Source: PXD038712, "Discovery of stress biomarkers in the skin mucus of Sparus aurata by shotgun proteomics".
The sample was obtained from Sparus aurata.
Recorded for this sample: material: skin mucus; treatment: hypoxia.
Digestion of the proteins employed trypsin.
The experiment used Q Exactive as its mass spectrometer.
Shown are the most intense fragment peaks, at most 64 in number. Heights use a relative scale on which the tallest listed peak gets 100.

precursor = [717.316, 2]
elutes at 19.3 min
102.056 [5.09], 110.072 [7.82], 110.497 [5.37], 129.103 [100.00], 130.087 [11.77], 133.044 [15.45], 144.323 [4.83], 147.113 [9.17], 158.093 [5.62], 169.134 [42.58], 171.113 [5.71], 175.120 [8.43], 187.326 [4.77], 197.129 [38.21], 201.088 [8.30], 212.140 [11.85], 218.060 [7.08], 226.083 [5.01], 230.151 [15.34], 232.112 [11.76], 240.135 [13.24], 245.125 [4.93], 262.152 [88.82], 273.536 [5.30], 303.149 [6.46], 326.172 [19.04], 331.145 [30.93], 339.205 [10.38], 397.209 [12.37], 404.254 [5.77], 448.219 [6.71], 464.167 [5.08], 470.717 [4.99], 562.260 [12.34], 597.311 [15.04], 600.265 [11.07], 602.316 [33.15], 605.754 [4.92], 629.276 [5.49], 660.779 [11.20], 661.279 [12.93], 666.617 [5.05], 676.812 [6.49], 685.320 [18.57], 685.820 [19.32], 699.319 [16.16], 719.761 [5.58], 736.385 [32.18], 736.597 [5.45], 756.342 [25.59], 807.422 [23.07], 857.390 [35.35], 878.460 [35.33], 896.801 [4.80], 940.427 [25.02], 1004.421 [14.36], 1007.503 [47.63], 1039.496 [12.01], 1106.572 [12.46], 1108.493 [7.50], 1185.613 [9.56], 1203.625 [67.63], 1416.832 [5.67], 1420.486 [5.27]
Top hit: IGC(cam)VM(ox)TGHNADSR 0.99
Modifications: carbamidomethylation on C3 and oxidation on M5
Monoisotopic mass: 1432.6187 Da
Backbone bonds with an ion: 11 of 12
Source protein: Proteasome subunit alpha type (LOC115597562, A0A671UPK0)
Residues: 76-88
Measured neutral mass: 1432.617 Da
Peak identities: 110.072 -> imm H | 133.044 -> imm C(cam) | 158.093 -> y(1)-NH3 | 171.113 -> b(2) | 175.120 -> y(1) | 245.125 -> y(2)-NH3 | 262.152 -> y(2) | 303.149 -> a(3) | 331.145 -> b(3) | 448.219 -> y(4) | 464.167 -> int(GC(cam)VM(ox)) | 562.260 -> y(5) | 660.779 -> y(12)++ | 661.279 -> y(12)++ iso1 | 685.320 -> parent-CH4SO++ | 685.820 -> parent-CH4SO++ iso1 | 699.319 -> y(6) | 756.342 -> y(7) | 857.390 -> y(8) | 940.427 -> y(9)-CH4SO | 1004.421 -> y(9) | 1039.496 -> y(10)-CH4SO | 1108.493 -> b(11)-CH4SO
Probably co-isolated: TKPVEAAGSSTGSIK/2 at m/z 716.89, with 147.113 -> y(1) | 230.151 -> b(2) | 404.254 -> y(4) | 736.385 -> y(8) | 807.422 -> y(9) | 878.460 -> y(10) | 1007.503 -> y(11) | 1106.572 -> y(12) | 1203.625 -> y(13)